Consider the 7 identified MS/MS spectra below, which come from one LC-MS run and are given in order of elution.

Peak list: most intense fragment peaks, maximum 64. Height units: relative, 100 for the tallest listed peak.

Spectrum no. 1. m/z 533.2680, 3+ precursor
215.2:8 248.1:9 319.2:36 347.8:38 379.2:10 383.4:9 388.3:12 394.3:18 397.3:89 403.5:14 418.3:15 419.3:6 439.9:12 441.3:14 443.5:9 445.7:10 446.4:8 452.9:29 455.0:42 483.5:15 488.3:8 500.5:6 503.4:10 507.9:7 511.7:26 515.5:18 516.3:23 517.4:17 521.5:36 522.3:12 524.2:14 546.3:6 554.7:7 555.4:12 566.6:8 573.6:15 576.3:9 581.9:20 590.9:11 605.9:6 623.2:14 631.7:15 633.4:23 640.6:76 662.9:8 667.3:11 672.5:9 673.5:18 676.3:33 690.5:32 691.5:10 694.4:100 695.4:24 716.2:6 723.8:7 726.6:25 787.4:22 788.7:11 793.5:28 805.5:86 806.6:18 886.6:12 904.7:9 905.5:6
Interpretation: HGLGGSGGAVDGGSAVATK
Confidence in the match: 99%
Next best: n/a
Marked peaks: y2 (248.1); y3 (319.2); y4 (418.3); y6 (576.3); y7 (633.4); y8 (690.5); y9 (805.5); y9++ (403.5); y10 (904.7); y10++ (452.9); y11++ (488.3); b9 (694.4); b9++ (347.8); b10 (793.5); b10++ (397.3); b11++ (455.0); b12++ (483.5); b13++ (511.7); b14++ (555.4); b15++ (590.9); b16++ (640.6); b17++ (676.3); b18++ (726.6); y8-H2O (672.5); y12-H2O++ (507.9); b10-H2O++ (388.3); b14-H2O++ (546.3); b15-H2O++ (581.9); a5 or y9-H2O++ (394.3); y8 isotope (691.5); b9 isotope (695.4); y9 isotope (806.6); y10 isotope (905.5)

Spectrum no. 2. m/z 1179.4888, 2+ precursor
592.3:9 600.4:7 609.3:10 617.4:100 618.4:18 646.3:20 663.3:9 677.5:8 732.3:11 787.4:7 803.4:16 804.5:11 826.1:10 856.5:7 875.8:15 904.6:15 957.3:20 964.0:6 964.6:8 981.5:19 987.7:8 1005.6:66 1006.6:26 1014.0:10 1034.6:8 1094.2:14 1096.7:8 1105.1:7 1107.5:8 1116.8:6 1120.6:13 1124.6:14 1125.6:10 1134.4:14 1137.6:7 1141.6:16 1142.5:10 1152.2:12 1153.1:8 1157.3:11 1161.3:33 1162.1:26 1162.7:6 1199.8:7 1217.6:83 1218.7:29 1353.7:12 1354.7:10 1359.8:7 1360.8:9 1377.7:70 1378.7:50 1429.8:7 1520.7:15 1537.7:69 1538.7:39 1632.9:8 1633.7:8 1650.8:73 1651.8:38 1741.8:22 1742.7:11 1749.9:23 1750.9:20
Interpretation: GNC(cam)NYVLC(cam)C(cam)PDTTADGC(cam)KPR
Confidence in the match: 99%
Next best: n/a
Marked peaks: y5 (617.4); y6 (732.3); y8 (904.6); y9 (1005.6); y10 (1120.6); y11 (1217.6); y12 (1377.7); y13 (1537.7); y14 (1650.8); y14++ (826.1); y15 (1749.9); y16++ (957.3); y17++ (1014.0); y18++ (1094.2); b5 (609.3); b8 (981.5); b9 (1141.6); b11 (1353.7); b15 (1741.8); y9-H2O (987.7); y11-H2O (1199.8); y12-H2O (1359.8); y13-NH3 (1520.7); y14-H2O (1632.9); b5-NH3 (592.3); b9-NH3 (1124.6); y7 or b7-H2O (803.4); y5 isotope (618.4); y9 isotope (1006.6); b9-NH3 isotope (1125.6); b9 isotope (1142.5); y11 isotope (1218.7); b11 isotope (1354.7); y12 isotope (1378.7); y13 isotope (1538.7); y14 isotope (1651.8); b15 isotope (1742.7); y15 isotope (1750.9)

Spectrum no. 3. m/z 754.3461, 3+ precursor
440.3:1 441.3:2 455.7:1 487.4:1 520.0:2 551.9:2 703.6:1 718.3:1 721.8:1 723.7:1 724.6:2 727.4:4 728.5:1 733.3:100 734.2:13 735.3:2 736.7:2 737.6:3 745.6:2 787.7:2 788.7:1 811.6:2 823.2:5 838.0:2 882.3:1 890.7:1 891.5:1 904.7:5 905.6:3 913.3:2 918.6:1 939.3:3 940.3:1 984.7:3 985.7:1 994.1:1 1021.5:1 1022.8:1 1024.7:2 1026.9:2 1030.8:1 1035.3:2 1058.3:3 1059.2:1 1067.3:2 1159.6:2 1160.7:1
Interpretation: GRVWTSLTEEEREAYC(cam)M(ox)K
Confidence in the match: 90%
Next best: n/a
Marked peaks: b15++ (904.7); b16++ (984.7); b17++ (1058.3)

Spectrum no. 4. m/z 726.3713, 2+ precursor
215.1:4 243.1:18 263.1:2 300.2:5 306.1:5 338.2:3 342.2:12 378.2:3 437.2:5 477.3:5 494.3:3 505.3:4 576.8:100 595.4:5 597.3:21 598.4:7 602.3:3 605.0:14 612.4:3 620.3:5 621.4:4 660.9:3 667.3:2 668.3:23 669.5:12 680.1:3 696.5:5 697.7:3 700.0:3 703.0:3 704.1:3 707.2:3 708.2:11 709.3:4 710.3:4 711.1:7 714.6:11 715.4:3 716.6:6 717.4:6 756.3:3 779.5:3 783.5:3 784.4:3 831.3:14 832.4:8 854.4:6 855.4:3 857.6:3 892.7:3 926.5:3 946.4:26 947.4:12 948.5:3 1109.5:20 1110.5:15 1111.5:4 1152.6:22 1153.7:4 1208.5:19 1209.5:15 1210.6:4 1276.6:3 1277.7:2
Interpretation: LWPEM(ox)AITGVYR
Confidence in the match: 99%
Next best: n/a
Marked peaks: y2 (338.2); y3 (437.2); y4 (494.3); y5 (595.4); y6 (708.2); y7 (779.5); y8 (926.5); y10 (1152.6); y10++ (576.8); b2 (300.2); b7 (857.6); y4-NH3 (477.3); y6 isotope (709.3); y10 isotope (1153.7)

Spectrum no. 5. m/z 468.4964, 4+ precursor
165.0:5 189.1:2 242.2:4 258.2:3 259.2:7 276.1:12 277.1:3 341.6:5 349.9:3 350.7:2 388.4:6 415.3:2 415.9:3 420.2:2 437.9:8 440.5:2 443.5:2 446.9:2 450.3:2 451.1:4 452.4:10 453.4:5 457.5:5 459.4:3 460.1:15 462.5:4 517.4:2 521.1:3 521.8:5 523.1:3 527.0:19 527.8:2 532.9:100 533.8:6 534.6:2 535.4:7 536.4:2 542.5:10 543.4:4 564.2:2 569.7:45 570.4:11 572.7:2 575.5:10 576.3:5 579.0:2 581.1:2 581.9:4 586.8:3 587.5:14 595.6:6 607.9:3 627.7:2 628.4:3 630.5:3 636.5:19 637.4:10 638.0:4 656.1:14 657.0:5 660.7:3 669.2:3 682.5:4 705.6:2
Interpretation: FQWVHSQEFFFLKK
Confidence in the match: 99%
Next best: n/a
Marked peaks: y3 (388.4); y4 (535.4); y5 (682.5); y9++ (587.5); y10++ (656.1); y12+++ (532.9); y13+++ (575.5); b2 (276.1); y4 isotope (536.4)

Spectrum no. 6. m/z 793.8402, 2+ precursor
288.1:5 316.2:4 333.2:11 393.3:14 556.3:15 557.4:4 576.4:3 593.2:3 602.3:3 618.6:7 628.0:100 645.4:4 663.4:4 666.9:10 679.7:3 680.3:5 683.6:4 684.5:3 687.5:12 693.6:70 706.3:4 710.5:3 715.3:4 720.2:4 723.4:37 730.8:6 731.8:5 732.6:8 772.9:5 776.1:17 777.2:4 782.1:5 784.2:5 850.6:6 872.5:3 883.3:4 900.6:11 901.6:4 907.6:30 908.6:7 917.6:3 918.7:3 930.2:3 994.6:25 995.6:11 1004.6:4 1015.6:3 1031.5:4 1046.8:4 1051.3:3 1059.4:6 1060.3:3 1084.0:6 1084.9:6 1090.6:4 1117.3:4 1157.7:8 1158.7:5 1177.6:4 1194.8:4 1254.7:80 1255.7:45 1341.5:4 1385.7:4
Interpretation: SNMPYSGYMYFAR
Confidence in the match: 99%
Next best: n/a
Marked peaks: y3 (393.3); y4 (556.3); y5 (687.5); y6 (850.6); y7 (907.6); y8 (994.6); y9 (1157.7); y10 (1254.7); y10++ (628.0); y11 (1385.7); y11++ (693.6); b3 (333.2); b6 (680.3); b8 (900.6); b9 (1031.5); b3-NH3 (316.2); b5-NH3 (576.4); b6-NH3 (663.4); b10-NH3 (1177.6); a8 (872.5); y4 isotope (557.4); b8 isotope (901.6); y7 isotope (908.6); y8 isotope (995.6); y9 isotope (1158.7); y10 isotope (1255.7)

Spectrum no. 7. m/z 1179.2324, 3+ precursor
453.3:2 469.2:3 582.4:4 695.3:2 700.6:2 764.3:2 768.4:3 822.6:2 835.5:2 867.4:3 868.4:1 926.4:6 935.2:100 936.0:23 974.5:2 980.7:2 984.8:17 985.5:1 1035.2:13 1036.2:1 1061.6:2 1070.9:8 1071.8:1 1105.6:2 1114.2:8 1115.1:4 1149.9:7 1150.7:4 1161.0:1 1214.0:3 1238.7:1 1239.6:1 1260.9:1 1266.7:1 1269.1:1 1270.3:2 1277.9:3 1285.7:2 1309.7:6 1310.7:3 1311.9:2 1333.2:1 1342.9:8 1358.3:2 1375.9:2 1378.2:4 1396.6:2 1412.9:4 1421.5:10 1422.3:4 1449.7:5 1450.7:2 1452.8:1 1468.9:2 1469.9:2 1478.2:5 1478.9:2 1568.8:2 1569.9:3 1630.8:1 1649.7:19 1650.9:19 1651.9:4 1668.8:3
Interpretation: (pyro)-QVEEILSAEQQASATVPQEDNPHAIVVTDYDR
Confidence in the match: 99%
Next best: n/a
Marked peaks: y3 (453.3); y6 (768.4); y7 (867.4); y11 (1285.7); y12++ (700.6); y16++ (935.2); y17++ (984.8); y18++ (1035.2); y19++ (1070.9); y20++ (1114.2); y21++ (1149.9); y23++ (1277.9); y26++ (1421.5); b4 (469.2); b5 (582.4); b6 (695.3); b12 (1309.7); b13 (1396.6); b15 (1568.8); y27-H2O++ (1468.9); b8-H2O (835.5); b14-H2O (1449.7); b16-H2O (1649.7); y7 isotope (868.4); b12 isotope (1310.7); b16-H2O isotope (1650.9)

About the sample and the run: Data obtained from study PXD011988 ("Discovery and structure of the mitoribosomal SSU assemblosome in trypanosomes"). The sample analysed here came from Trypanosoma brucei brucei TREU927. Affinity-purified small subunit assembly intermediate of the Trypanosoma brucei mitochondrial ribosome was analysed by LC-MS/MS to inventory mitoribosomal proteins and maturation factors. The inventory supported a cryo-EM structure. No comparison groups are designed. Sample details: strain: TREU927; material: affinity-purified mitoribosomal small subunit assembly intermediate. Digestion was done with trypsin. MS/MS acquired on LTQ Orbitrap Elite. Fragment tolerance: 0.5 m/z.